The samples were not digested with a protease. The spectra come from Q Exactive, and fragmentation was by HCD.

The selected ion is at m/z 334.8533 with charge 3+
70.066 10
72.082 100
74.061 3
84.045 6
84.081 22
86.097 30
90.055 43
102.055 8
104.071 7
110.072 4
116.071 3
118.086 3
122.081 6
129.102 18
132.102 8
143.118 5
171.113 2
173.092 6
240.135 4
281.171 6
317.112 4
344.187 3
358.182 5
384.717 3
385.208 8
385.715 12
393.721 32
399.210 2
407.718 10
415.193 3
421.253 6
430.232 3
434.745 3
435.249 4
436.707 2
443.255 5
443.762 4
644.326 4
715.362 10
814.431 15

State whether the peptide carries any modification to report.
No, there is none to report.

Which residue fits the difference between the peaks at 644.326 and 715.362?
The difference is 71.036, which corresponds to alanine (A), residue mass 71.037.

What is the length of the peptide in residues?
9 residues.

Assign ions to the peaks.
imm. V = 72.082, y1 = 90.055, imm. K-NH3 = 84.081, b7 = 814.431, b7++ = 407.718, b6 = 715.362, imm. E = 102.055, imm. E-H2O = 84.045, b6++ = 358.182, b2-H2O = 240.135, b5 = 644.326, y2-H2O = 171.113, b7-NH3++ = 399.210

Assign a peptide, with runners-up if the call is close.
KEKEEAVVA
Match probability: 98%

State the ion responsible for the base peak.
m/z 72.082 = imm. V; the immonium ion of valine.

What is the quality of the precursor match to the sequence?
m/z (calc) = 334.8537; error = -1.2 ppm.

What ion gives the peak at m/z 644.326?
The peak at m/z 644.326 comes from b5, that is, the first 5 residues (KEKEE), charge 1+.